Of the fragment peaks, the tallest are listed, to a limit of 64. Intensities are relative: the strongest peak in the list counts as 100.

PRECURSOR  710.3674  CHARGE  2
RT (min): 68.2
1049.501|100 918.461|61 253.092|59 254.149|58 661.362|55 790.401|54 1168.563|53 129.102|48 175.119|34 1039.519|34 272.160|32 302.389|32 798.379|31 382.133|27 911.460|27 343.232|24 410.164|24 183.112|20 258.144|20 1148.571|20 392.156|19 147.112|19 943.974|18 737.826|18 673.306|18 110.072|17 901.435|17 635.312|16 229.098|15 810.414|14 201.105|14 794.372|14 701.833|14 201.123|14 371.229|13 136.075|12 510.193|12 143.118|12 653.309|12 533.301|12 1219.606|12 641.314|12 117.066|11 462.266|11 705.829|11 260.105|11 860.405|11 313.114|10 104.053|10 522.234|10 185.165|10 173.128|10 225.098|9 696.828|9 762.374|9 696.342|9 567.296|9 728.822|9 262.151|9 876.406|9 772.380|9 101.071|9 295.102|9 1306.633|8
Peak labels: 101.071 -> immonium Q; 104.053 -> immonium M; 173.128 -> a2; 175.119 -> y1; 183.112 -> b2-H2O; 201.123 -> b2; 254.149 -> b3-H2O; 258.144 -> internal-SAV; 260.105 -> internal-MQ; 262.151 -> y2; 272.160 -> b3; 343.232 -> a4; 371.229 -> b4; 462.266 -> y4; 533.301 -> y5; 661.362 -> y7; 790.401 -> y8; 798.379 -> b8-H2O; 901.435 -> y9-NH3; 918.461 -> y9; 1049.501 -> y10; 1148.571 -> y11; 1219.606 -> y12; 1306.633 -> y13
Call: ISAVMQEGAASLSR
Confidence in the match: 99%
Could also be: nothing close
Modifications: none
Calculated mass: 1418.7188 Da
Precursor mass error: +1.0 ppm
Bonds covered: 11 of 13
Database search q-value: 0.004
From protein: Rho GTPase-activating protein 32 (Arhgap32, Q811P8)
Position in protein: 571-584
Protein's organism: Mus musculus
Neutral mass: 1418.720 Da
Order not fixed by the main ion series: G8-A9, S11-L12

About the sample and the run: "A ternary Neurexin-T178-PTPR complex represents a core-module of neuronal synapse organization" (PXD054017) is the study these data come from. Species listed for the study: Mus musculus and Rattus norvegicus. Sample details: material: brain membrane fraction; treatment: none (input membranes); method: Q Exactive HF-X, HCD top25. Digest: trypsin. The technique used to fragment the peptides was HCD.